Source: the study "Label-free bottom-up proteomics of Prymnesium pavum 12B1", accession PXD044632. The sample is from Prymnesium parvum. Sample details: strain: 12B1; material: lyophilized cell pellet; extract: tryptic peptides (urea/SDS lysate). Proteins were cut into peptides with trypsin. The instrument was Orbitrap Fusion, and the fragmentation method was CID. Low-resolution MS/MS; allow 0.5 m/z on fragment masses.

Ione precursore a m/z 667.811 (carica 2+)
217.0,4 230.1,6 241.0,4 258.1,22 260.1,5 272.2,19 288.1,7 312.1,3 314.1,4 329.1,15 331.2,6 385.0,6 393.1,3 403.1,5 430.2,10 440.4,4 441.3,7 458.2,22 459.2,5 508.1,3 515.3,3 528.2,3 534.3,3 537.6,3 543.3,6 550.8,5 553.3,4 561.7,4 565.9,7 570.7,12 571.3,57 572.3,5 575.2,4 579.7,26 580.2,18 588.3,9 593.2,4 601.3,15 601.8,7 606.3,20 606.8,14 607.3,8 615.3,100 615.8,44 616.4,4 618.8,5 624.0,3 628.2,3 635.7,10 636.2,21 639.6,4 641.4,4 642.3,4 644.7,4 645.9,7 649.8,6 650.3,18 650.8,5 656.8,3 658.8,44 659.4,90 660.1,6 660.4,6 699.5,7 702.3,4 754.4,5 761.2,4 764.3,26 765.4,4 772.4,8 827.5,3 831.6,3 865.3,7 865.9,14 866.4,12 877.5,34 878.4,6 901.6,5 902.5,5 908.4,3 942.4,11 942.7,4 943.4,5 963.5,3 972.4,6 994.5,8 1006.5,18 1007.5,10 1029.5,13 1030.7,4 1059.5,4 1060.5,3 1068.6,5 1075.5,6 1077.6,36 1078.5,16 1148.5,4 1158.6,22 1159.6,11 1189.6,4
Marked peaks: 636.2 -> y(6)+, 764.3 -> y(7)+ +K, 877.5 -> y(8)+ +L, 1006.5 -> y(9)+ +E, 1077.6 -> y(10)+ +A, 1148.5 -> y(11)+ +A, 258.1 -> b(2)+ +WA, 329.1 -> b(3)+ +A, 458.2 -> b(4)+ +E, 571.3 -> b(5)+ +L, 699.5 -> b(6)+ +K, 827.5 -> b(7)+ +Q, 942.4 -> b(8)+ +D, 1029.5 -> b(9)+ +S, 1158.6 -> b(10)+ +E, 615.3 -> b(11)++ +A, 288.1 -> y(3)-H2O+, 1059.5 -> y(10)-H2O+, 553.3 -> b(5)-H2O+, 230.1 -> a(2)+, 430.2 -> a(4)+, 543.3 -> a(5)+, 658.8 -> prec-H2O++, 459.2 -> b(4)+ 13C, 572.3 -> b(5)+ 13C, 765.4 -> y(7)+ 13C, 878.4 -> y(8)+ 13C, 1007.5 -> y(9)+ 13C, 1030.7 -> b(9)+ 13C, 1078.5 -> y(10)+ 13C, 1159.6 -> b(10)+ 13C
First choice: WAAELKQDSEAS - 0.99
Modifications: none
Molecular formula: C57H87N15O22
Theoretical neutral mass: 1333.6150 Da
Intensity explained: 49%
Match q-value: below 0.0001
Protein: Ribosome biogenesis protein NOP53 (AB1Y20_013265, A0AB34IL11)
Protein's organism: Prymnesium parvum
Stretches of unproven order: none